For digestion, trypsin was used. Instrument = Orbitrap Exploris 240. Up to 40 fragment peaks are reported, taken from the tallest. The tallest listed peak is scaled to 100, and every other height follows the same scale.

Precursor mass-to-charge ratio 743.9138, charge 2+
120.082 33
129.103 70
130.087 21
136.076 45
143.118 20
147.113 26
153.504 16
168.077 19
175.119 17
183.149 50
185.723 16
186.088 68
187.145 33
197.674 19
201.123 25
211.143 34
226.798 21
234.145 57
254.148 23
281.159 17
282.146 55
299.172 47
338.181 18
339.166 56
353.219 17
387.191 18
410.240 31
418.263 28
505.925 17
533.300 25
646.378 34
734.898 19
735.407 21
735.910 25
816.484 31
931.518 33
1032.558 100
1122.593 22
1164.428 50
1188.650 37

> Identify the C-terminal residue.
K, that is, lysine.

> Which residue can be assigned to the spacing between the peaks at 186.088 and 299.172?
For a gap of 113.084, the match is leucine or isoleucine (L/I), with residue mass 113.084.

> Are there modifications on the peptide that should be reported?
Modifications to report: none.

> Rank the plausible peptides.
#1 QGLGVTDAVLDALSK (secure)

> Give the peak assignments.
129.103: y1-H2O | 130.087: y1-NH3 | 147.113: y1 | 168.077: b2-H2O | 186.088: b2 | 201.123: int VT | 234.145: y2 | 281.159: b3-H2O | 282.146: b3-NH3 | 299.172: b3 | 338.181: b4-H2O | 339.166: b4-NH3 | 387.191: int VTDA | 418.263: y4 | 646.378: y6 | 734.898: precursor-H2O^2 | 816.484: y8 | 931.518: y9 | 1032.558: y10 | 1188.650: y12

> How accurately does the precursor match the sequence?
Taking 743.9092 as the calculated m/z, the error equals +6.2 ppm.

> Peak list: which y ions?
y1, y2, y4, y6, y8, y9, y10 and y12.

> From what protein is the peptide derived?
glycerophosphodiester phosphodiesterase (OLEA9_A085544, A0A8S0PVG8), residues 510 to 524.